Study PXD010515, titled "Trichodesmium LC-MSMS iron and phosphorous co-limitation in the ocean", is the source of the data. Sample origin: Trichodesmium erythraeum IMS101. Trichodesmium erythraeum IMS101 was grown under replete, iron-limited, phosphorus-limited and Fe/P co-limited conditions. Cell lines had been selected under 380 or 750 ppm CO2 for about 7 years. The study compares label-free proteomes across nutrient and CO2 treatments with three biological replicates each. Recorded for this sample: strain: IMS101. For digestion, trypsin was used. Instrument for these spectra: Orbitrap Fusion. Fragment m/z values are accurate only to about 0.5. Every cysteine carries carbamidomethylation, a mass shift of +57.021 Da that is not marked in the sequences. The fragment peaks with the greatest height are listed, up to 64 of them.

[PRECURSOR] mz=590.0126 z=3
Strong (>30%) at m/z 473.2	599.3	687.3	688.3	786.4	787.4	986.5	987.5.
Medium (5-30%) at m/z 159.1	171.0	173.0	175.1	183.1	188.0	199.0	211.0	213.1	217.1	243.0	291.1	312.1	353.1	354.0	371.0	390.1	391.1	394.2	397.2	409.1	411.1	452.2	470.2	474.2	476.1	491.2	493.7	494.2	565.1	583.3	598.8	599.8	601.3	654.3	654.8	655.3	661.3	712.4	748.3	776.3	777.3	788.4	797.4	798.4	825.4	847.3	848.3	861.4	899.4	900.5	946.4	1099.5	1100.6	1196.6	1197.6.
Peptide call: ESLIEPLSIVVDAVKR
Conf.: very strong, 99%
Modifications: none
Theoretical neutral mass: 1767.0142 Da
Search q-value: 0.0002
Observed mass: 1767.016 Da
Annotation:
175.1  y1
473.2  y4
687.3  y6
786.4  y7
899.4  y8
986.5  y9
494.2  y9^2+
1099.5  y10
1196.6  y11
599.3  y11^2+
776.3  y14^2+
217.1  b2
797.4  b15^2+
199.0  b2-H2O
312.1  b3-H2O
474.2  y4 13C
787.4  y7 13C
900.5  y8 13C
987.5  y9 13C